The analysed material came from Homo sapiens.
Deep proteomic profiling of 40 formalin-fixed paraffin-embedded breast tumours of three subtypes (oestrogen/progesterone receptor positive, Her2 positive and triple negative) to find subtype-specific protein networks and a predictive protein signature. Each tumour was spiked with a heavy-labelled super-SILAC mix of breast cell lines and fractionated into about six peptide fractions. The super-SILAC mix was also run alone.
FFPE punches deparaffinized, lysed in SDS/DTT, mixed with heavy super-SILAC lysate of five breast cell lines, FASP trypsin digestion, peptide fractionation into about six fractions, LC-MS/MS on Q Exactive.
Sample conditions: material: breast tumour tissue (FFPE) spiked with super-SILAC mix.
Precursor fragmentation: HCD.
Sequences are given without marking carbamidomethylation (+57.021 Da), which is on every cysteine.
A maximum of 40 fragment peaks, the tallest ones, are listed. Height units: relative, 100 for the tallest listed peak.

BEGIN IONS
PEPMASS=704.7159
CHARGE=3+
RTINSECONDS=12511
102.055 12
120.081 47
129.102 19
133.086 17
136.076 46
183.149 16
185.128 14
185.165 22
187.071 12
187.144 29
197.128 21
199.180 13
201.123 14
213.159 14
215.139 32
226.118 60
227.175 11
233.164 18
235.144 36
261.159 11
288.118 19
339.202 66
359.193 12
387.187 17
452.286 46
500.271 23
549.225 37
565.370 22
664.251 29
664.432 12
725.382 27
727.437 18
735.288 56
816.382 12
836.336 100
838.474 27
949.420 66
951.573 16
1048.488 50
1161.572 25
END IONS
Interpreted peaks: 549.225 [y5]; 664.251 [y6]; 735.288 [y7]; 836.336 [y8]; 949.420 [y9]; 1048.488 [y10]; 1161.572 [y11]; 215.139 [b2]; 500.271 [b5]; 725.382 [b7]; 197.128 [b2-H2O]; 187.144 [a2]; 185.165 [int. IV-CO]; 187.071 [int. EG]; 199.180 [int. LL-CO]; 213.159 [int. IV]; 226.118 [int. PQ]; 227.175 [int. LL]; 288.118 [int. TEG]; 339.202 [int. PQL]; 387.187 [int. TEGV]; 452.286 [int. PQLL]; 565.370 [int. PQLLI]; 102.055 [E immonium]
Top candidate: ITEGVPQLLIVLTADRSGDD
Confidence: 99%
Chemical formula: C91H154N24O33; Calculated monoisotopic mass: 2111.1110 Da; Matched intensity: 71%; Bonds covered: 10 of 19; Source protein: Collagen alpha-3(VI) chain (COL6A3, P12111); Position in protein: 1128-1147; Measured neutral mass: 2111.126 Da; Order not shown by the fragments: I1-T2, E3-V5, P6-Q7, R16-D20